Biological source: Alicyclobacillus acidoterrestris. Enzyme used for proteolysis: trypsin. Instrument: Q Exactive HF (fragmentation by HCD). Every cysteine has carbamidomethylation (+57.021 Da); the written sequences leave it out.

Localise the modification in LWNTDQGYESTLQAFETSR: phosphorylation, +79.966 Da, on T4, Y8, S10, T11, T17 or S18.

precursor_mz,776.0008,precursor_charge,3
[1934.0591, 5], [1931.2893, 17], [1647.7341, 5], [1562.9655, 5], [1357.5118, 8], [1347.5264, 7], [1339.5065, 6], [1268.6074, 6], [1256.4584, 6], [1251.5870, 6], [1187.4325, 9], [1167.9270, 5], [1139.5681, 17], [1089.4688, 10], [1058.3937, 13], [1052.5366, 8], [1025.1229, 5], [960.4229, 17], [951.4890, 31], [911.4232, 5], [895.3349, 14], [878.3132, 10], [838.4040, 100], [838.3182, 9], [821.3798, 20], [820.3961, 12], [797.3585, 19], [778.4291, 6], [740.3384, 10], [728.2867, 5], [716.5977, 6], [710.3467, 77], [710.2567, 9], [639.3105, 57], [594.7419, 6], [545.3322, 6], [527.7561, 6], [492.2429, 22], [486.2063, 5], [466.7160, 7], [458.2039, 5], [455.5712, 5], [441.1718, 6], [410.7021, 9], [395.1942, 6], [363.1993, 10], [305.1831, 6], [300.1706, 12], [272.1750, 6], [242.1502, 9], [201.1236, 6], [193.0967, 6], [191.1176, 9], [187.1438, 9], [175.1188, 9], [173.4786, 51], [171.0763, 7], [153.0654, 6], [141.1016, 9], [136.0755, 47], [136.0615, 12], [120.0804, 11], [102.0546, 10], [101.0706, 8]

The peptide is LWNT[+79.9663]DQGYESTLQAFETSR; the site is T4. The modification must be on T4, not on Y8, to fit b5 at 710.2567, b6 at 838.3182 and b7 at 895.3349. Agreement with b7 at 895.3349, b8 at 1058.3937 and y10 at 1139.5681 is found for T4 but not for S10. Checked against b7 at 895.3349, b8 at 1058.3937 and y10 at 1139.5681: T4 fits, no fit for T11.

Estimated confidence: probable
Assignments: 101.0706 immonium Q, 102.0546 immonium E, 120.0804 immonium F, 136.0755 immonium Y, 175.1188 y1, 242.1502 int LQ, 272.1750 a2, 300.1706 b2, 363.1993 y3, 410.7021 y7-H2O++, 492.2429 y4, 639.3105 y5, 710.2567 b5, 710.3467 y6, 740.3384 b6-H3PO4, 797.3585 b7-H3PO4, 820.3961 y7-H2O, 821.3798 y7-NH3, 838.3182 b6, 838.4040 y7, 878.3132 b7-NH3, 895.3349 b7, 951.4890 y8, 960.4229 b8-H3PO4, 1052.5366 y9, 1058.3937 b8, 1089.4688 b9-H3PO4, 1139.5681 y10, 1187.4325 b9, 1251.5870 y11-NH3, 1256.4584 b10-H2O, 1268.6074 y11, 1357.5118 b11-H2O